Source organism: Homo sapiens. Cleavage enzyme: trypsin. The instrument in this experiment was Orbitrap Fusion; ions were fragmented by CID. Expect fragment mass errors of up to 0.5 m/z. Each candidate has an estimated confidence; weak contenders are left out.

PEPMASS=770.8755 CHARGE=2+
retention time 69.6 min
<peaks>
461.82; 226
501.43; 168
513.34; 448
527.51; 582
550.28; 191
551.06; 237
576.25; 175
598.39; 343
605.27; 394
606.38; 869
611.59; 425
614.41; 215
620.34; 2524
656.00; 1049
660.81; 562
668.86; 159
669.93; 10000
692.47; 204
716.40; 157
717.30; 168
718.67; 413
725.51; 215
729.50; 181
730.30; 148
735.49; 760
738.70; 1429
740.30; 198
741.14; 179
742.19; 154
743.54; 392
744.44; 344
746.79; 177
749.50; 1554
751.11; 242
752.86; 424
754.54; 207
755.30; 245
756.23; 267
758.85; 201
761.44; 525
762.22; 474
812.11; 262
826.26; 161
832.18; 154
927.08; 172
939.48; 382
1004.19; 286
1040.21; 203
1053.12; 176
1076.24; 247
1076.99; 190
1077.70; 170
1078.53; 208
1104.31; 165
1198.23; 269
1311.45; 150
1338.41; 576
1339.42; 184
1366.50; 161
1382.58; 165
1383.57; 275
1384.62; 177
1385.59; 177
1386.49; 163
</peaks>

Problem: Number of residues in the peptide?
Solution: The peptide has 12 residues.

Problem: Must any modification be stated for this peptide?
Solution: Yes, a TMT 6/10/11-plex tag on the N-terminus.

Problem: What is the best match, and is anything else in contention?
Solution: (+229.16)-APDTHGNMWVPS
Confidence: good, 90%

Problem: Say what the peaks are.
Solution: 513.34 b3, 614.41 b4, 620.34 b9^2+, 669.93 b10^2+